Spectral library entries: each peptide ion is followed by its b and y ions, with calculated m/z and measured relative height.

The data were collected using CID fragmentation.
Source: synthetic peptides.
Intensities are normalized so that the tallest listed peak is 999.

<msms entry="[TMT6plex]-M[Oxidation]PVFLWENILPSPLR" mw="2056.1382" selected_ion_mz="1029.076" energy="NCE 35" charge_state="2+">
<mz>377.21 385.26 455.28 569.34 573.33 682.42 720.40 795.51 833.48 909.55 1019.56 1038.59 1148.60 1224.67 1262.64 1337.76 1375.73 1484.83 1488.81 1680.95 1883.03</mz>
<intensity>200 20 50 569 90 260 170 130 160 480 250 110 180 500 130 310 140 230 170 999 60</intensity>
<label>"b1" "y3" "y8(2+)" "y5" "b3" "y6" "b4" "y7" "b5" "y8" "b6" "y9" "b7" "y10" "b8" "y11" "b9" "y12" "b10" "y14" "b14"</label>
</msms>

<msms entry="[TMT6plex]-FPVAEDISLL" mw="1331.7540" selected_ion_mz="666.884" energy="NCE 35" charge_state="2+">
<mz>245.19 332.22 377.24 560.33 573.36 644.40 773.44 888.47 956.53 1001.55 1088.58</mz>
<intensity>77 77 77 999 154 384 77 154 77 307 307</intensity>
<label>"y2" "y3" "b1" "y5" "b3" "b4" "b5" "b6" "y9" "b7" "b8"</label>
</msms>

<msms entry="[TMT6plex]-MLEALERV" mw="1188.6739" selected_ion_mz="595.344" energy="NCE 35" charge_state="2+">
<mz>274.19 361.21 403.23 474.29 516.31 536.80 603.34 674.37 716.39 787.46 829.48 916.50</mz>
<intensity>50 50 20 50 10 999 100 90 30 110 90 130</intensity>
<label>"y2" "b1" "y3" "b2" "y4" "b7(2+)" "b3" "b4" "y6" "b5" "y7" "b6"</label>
</msms>

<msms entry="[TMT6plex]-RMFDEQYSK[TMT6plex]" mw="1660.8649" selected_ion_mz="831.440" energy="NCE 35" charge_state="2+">
<mz>376.28 386.27 463.31 517.31 518.76 626.37 643.81 664.38 754.43 779.41 883.47 908.45 998.50 1036.51 1145.57 1199.57 1276.61 1286.60</mz>
<intensity>110 50 70 10 10 50 40 40 190 999 809 80 40 30 30 30 80 40</intensity>
<label>"y1" "b1" "y2" "b2" "b6(2+)" "y3" "b8(2+)" "b3" "y4" "b4" "y5" "b5" "y6" "b6" "y7" "b7" "y8" "b8"</label>
</msms>

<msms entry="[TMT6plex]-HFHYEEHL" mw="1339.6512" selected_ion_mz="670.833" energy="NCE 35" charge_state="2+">
<mz>269.16 367.23 398.20 414.19 472.23 514.30 527.25 536.76 605.29 651.36 690.31 814.42 827.37 943.46 974.44 1072.51</mz>
<intensity>70 60 50 20 40 50 50 140 999 100 50 70 40 150 40 250</intensity>
<label>"y2" "b1" "y3" "y6(2+)" "b5(2+)" "b2" "y4" "b6(2+)" "b7(2+)" "b3" "y5" "b4" "y6" "b5" "y7" "b6"</label>
</msms>

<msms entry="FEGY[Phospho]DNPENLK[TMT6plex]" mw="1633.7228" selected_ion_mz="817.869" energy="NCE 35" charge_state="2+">
<mz>334.14 376.28 472.27 489.36 529.79 577.17 603.40 651.30 679.81 692.20 732.45 744.33 806.24 829.50 903.29 943.54 1032.33 1058.57 1146.38 1259.46 1301.60 1358.62</mz>
<intensity>20 719 20 270 80 90 240 30 210 240 110 60 140 999 50 300 100 160 70 300 20 40</intensity>
<label>"b3" "y1" "y6(2+)" "y2" "y7(2+)" "b4" "y3" "y8(2+)" "y9(2+)" "b5" "y4" "y10(2+)" "b6" "y5" "b7" "y6" "b8" "y7" "b9" "b10" "y8" "y9"</label>
</msms>

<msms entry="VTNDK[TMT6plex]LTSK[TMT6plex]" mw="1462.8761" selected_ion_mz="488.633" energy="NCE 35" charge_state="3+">
<mz>188.64 201.12 282.68 315.17 376.28 394.23 430.19 450.77 463.31 501.30 517.85 544.81 564.36 575.37 632.39 677.44 682.91 787.45</mz>
<intensity>10 40 10 50 320 190 70 659 899 200 140 60 999 110 340 220 20 30</intensity>
<label>"y1(2+)" "b2" "y3(2+)" "b3" "y1" "b5(2+)" "b4" "b6(2+)" "y2" "b7(2+)" "y5(2+)" "b8(2+)" "y3" "y6(2+)" "y7(2+)" "y4" "y8(2+)" "b5"</label>
</msms>